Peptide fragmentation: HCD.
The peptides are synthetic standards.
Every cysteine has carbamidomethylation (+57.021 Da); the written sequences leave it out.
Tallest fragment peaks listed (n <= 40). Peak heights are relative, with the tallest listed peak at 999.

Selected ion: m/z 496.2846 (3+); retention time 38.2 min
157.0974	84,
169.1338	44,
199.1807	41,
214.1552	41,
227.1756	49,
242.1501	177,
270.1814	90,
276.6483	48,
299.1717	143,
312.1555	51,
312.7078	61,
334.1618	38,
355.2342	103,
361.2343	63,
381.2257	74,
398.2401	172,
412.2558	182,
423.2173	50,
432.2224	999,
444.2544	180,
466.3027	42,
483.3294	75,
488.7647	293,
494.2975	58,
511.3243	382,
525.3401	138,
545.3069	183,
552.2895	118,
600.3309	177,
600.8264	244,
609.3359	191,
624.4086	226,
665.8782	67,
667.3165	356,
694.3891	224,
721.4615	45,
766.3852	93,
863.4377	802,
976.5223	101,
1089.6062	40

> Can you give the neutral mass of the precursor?
By the relation M = (m/z − 1.00728) × 3, M is 1485.832 Da.

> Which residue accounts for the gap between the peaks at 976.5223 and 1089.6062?
Subtraction gives 113.0839, which matches the residue mass of leucine or isoleucine (L/I) (113.0841).

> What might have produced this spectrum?
VGLQILPVDGNPHK (almost certain)

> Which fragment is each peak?
157.0974: b(2)+
199.1807: internal-IL-CO
214.1552: internal-LQ-CO
227.1756: internal-IL
242.1501: internal-LQ
270.1814: b(3)+
276.6483: y(5)++
299.1717: internal-GLQ
312.1555: internal-PVD
334.1618: y(6)++
355.2342: internal-LQI
381.2257: y(3)+
398.2401: b(4)+
412.2558: internal-GLQI
423.2173: y(8)-H2O++
432.2224: y(8)++
444.2544: y(12)+++
483.3294: a(5)+
488.7647: y(9)++
494.2975: b(5)-NH3+
511.3243: b(5)+
545.3069: y(10)++
552.2895: y(5)+
600.3309: y(11)-H2O++
600.8264: y(11)-NH3++
609.3359: y(11)++
624.4086: b(6)+
665.8782: y(12)++
667.3165: y(6)+
694.3891: y(13)++
721.4615: b(7)+
766.3852: y(7)+
863.4377: y(8)+
976.5223: y(9)+
1089.6062: y(10)+